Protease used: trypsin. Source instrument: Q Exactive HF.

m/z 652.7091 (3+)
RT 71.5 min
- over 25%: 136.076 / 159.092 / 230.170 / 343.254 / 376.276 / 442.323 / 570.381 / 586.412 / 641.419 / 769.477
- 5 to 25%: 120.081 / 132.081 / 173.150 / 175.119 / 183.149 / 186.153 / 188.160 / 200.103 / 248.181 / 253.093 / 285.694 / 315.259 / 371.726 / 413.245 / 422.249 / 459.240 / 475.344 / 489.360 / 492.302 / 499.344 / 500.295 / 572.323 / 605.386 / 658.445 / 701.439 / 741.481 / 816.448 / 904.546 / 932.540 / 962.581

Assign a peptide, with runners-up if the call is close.
#1 [TMT6plex]-LVQAQYWHDPIK[TMT6plex] (0.99)

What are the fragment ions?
{"376.276": "y1", "489.360": "y2", "586.412": "y3", "701.439": "y4", "343.254": "b1", "442.323": "b2", "570.381": "b3", "641.419": "b4", "769.477": "b5", "932.540": "b6", "315.259": "a1", "741.481": "a5", "904.546": "a6", "200.103": "QA internal", "253.093": "HD internal", "136.076": "Imm-Y", "159.092": "Imm-W", "230.170": "cleaved tag"}

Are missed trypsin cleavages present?
Missed sites: 0.